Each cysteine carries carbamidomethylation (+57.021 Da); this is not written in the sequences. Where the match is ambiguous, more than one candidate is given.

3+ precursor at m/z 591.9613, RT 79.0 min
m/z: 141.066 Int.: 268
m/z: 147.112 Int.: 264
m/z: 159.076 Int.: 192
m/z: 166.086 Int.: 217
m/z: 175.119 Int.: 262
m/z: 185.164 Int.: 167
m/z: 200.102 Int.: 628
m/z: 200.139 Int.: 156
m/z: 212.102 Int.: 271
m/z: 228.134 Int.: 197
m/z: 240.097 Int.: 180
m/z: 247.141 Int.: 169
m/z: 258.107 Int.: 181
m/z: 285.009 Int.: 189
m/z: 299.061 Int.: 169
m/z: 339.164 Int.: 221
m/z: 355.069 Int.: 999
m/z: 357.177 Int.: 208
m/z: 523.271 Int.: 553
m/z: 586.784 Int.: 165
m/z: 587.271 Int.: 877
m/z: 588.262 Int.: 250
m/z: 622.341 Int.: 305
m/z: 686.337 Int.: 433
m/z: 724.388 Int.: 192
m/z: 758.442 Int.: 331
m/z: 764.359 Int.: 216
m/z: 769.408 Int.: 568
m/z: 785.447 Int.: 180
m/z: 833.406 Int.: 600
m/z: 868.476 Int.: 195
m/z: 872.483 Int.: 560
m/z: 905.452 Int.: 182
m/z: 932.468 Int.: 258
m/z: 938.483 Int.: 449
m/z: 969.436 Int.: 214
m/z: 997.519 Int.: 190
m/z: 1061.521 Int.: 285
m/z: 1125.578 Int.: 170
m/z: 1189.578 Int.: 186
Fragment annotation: 175.119: y1; 587.271: y5; 686.337: y6; 833.406: y7; 932.468: y8; 1061.521: y9; 1189.578: y10; 159.076: b2; 523.271: y5-CH4SO; 622.341: y6-CH4SO; 769.408: y7-CH4SO; 868.476: y8-CH4SO; 997.519: y9-CH4SO; 1125.578: y10-CH4SO; 586.784: y10-NH3++; 141.066: b2-H2O; 212.102: b3-H2O; 339.164: internal-VQE-H2O; 357.177: internal-VQE
Suggested sequence: GTAQQVQEVFVGM[Oxidation]AHR, 99%
Modified residues: oxidation on M13 | Chemical formula: C75H120N24O24S | Error: -0.4 ppm | Matched intensity: 50% | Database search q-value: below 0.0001 | Protein's organism: Bdellovibrio bacteriovorus | Neutral mass: 1772.862 Da | Order not shown by the fragments: G1-T2, A3-V6, G12-H15

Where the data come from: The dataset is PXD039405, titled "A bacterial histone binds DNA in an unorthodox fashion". The sample: organism: Bdellovibrio bacteriovorus; material: cells; extract: whole cell extract; method: Q Exactive, HCD, 120 min gradient. Cleaved with trypsin. Method used for fragmentation: HCD.